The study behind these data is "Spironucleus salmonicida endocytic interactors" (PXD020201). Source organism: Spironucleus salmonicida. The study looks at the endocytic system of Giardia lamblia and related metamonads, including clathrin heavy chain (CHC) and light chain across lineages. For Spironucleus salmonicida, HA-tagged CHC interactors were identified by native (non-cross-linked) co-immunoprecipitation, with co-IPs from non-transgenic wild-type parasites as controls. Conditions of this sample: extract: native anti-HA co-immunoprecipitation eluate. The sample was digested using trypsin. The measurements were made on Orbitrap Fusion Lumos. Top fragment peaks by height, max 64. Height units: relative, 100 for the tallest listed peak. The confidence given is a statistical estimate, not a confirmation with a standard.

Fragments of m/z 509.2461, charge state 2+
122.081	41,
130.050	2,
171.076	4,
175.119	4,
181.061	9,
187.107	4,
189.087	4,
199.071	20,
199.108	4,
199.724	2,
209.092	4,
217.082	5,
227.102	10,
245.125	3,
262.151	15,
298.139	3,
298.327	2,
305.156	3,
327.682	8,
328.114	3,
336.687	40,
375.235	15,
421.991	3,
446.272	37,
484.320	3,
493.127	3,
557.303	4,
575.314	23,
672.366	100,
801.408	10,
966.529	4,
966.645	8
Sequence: ESEPEALSR
Reliability: 99%
Calculated monoisotopic mass: 1016.4775 Da
Mass error: +0.2 ppm
Explained intensity: 78%
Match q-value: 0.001
Protein's organism: Spironucleus salmonicida
Order not fixed by the main ion series: E1-S2
Assignments:
122.081	41 = none,
130.050	2 = none,
171.076	4 = none,
175.119	4 = y1,
181.061	9 = none,
187.107	4 = none,
189.087	4 = a2,
199.071	20 = b2-H2O,
199.108	4 = int. EP-CO,
199.724	2 = none,
209.092	4 = int. EP-H2O,
217.082	5 = b2,
227.102	10 = int. EP,
245.125	3 = y2-NH3,
262.151	15 = y2,
298.139	3 = int. PEA,
298.327	2 = none,
305.156	3 = none,
327.682	8 = y6-H2O(2+),
328.114	3 = b3-H2O,
336.687	40 = y6(2+),
375.235	15 = y3,
421.991	3 = none,
446.272	37 = y4,
484.320	3 = none,
493.127	3 = none,
557.303	4 = y5-H2O,
575.314	23 = y5,
672.366	100 = y6,
801.408	10 = y7,
966.529	4 = none,
966.645	8 = none